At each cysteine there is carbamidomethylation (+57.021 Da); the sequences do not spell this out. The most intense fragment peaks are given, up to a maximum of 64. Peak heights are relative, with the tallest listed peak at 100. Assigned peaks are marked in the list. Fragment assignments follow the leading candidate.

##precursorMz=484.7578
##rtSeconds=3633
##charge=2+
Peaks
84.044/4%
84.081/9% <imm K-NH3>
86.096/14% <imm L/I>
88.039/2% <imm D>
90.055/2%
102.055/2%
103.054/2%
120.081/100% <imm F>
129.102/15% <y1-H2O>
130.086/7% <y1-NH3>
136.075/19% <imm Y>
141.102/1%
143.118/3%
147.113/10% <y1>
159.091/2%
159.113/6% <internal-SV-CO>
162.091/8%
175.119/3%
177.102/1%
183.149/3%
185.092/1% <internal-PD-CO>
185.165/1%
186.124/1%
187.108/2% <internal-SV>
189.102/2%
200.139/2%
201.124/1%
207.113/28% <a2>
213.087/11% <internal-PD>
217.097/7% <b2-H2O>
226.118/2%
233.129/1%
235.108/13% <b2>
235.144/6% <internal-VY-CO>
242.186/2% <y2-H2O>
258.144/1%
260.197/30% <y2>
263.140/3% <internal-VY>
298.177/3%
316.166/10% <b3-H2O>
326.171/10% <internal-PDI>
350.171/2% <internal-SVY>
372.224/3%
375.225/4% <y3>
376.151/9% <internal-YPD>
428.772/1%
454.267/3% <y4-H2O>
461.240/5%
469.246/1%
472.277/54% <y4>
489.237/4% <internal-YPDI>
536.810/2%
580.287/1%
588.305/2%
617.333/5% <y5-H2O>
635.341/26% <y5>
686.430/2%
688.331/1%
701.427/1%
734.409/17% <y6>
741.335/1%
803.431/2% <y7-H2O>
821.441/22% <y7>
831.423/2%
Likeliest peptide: FSVYPDIK
How sure: 0.99
Molecular formula: C47H69N9O13
Intensity explained: 87%
From protein: Uncharacterized protein (KIW84_033081, A0A9D4XV02)
Position in protein: 344-351
Species: Pisum sativum
Order not fixed by the main ion series: none

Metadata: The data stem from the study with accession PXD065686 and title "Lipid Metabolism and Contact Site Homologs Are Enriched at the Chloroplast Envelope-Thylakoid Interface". Sample: Lathyrus oleraceus. The protease used was trypsin. Analysis was carried out on Orbitrap Eclipse.